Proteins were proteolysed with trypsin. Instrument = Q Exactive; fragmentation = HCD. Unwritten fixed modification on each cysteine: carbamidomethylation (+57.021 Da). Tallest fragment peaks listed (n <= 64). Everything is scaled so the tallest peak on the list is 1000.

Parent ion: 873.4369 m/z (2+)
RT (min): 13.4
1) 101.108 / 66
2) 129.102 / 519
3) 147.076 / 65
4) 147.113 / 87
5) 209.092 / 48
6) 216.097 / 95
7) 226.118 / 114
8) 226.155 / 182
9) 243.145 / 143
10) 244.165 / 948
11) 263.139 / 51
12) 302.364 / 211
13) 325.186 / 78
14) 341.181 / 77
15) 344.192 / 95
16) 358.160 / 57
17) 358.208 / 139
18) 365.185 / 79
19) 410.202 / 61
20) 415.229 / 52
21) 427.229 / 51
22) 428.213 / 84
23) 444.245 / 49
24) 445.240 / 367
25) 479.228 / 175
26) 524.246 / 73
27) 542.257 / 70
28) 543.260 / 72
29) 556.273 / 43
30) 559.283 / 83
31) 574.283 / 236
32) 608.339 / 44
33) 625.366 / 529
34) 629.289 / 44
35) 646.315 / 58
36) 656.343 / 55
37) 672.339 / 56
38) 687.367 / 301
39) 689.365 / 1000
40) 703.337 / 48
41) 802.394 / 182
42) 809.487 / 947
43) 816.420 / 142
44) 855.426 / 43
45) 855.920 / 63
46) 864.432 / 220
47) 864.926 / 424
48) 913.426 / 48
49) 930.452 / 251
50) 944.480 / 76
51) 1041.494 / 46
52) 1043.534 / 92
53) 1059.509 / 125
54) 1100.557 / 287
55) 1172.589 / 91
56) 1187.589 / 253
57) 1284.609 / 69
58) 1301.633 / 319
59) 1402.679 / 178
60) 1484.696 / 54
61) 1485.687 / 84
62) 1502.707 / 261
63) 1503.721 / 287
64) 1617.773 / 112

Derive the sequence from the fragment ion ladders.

Precursor neutral mass is 1744.859 Da (m/z 873.4369, charge state 2+).

The y-ion series, read from the C-terminus, with a start of 19.018 (water plus a proton):
y1 147.113: +128.095 = K
y2 244.165: +97.052 = P
y3 358.208: +114.043 = N
y5 574.283: +216.075 = possibly D + T, or E + S
y6 687.367: +113.084 = L/I
y7 802.394: +115.027 = D
y8 930.452: +128.058 = Q
y9 1043.534: +113.082 = L/I
y10 1100.557: +57.023 = G
y11 1187.589: +87.032 = S
y13 1402.679: +215.090 = possibly N + T, or Q + S
y14 1503.721: +101.042 = T
y15 1617.773: +114.052 = N
MH+ exceeds the last y ion by 128.09, corresponding to K

b series, N-terminal residue first, counted from a proton (1.007):
b2 243.145: +242.138 = possibly E + L/I, or K + N
b3 344.192: +101.047 = T
b4 445.240: +101.048 = T
b5 559.283: +114.043 = N
b6 646.315: +87.032 = S
b7 703.337: +57.022 = G
b8 816.420: +113.083 = L/I
b9 944.480: +128.060 = Q
b10 1059.509: +115.029 = D
b11 1172.589: +113.080 = L/I
b12 1301.633: +129.044 = E
b14 1502.707: +201.074 = possibly N + S
Remaining mass between the last b ion and MH+ - H2O: 225.15 = possibly K + P

From b 1301.633, y 358.208 and the neutral mass: 87.03 = S

KNTTNSGIQDIESNPK matches; calculated mass 1744.859 Da. Caveat: nothing in these steps tells L from I.

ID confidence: 0.99
Explained peaks: 101.108 = a1 | 129.102 = y1-H2O | 147.113 = y1 | 216.097 = int(NT) | 226.118 = b2-NH3 | 226.155 = y2-H2O | 243.145 = b2 | 244.165 = y2 | 341.181 = y3-NH3 | 344.192 = b3 | 358.160 = int(DIE) | 358.208 = y3 | 427.229 = b4-H2O | 428.213 = b4-NH3 | 445.240 = b4 | 542.257 = b5-NH3 | 556.273 = y5-H2O | 559.283 = b5 | 574.283 = y5 | 629.289 = b6-NH3 | 646.315 = b6 | 687.367 = y6 | 703.337 = b7 | 802.394 = y7 | 816.420 = b8 | 864.432 = prec-H2O++ | 864.926 = prec-NH3++ | 913.426 = y8-NH3 | 930.452 = y8 | 944.480 = b9 | 1041.494 = b10-H2O | 1043.534 = y9 | 1059.509 = b10 | 1100.557 = y10 | 1172.589 = b11 | 1187.589 = y11 | 1284.609 = b12-NH3 | 1301.633 = b12 | 1402.679 = y13 | 1484.696 = b14-H2O | 1485.687 = b14-NH3 | 1502.707 = b14 | 1503.721 = y14 | 1617.773 = y15